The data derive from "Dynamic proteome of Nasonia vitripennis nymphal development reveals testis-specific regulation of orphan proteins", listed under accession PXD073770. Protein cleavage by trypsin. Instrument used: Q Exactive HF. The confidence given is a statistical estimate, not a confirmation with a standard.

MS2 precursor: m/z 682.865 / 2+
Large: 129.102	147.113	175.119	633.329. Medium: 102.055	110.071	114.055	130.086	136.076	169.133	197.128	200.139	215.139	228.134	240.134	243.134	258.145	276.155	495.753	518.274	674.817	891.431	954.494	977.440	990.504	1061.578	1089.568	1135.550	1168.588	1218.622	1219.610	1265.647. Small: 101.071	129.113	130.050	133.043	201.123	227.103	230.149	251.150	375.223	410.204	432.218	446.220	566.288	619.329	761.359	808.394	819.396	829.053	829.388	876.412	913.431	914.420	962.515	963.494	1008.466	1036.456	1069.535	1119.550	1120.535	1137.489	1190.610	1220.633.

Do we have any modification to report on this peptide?
Modifications to report: none.

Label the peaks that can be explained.
102.055 is imm E | 129.102 is y1-18 | 129.113 is imm R | 130.086 is y1-17 | 136.076 is imm Y | 147.113 is y1 | 169.133 is a2 | 197.128 is b2 | 258.145 is y2-18 | 276.155 is y2 | 375.223 is y3 | 495.753 is b8^2 | 633.329 is y10^2 | 954.494 is y7 | 990.504 is b8 | 1061.578 is a9 | 1069.535 is y8 | 1089.568 is b9 | 1168.588 is y9 | 1190.610 is a10 | 1218.622 is b10 | 1265.647 is y10

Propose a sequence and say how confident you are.
VPVDRPYYVEK [very strong]

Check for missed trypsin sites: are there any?
Zero missed sites.

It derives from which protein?
Uncharacterized protein (100122712, A0A7M6W8H2), residues 269 to 279.

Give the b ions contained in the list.
b2, b8, b9 and b10.

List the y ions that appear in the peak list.
y1, y2, y3, y7, y8, y9 and y10.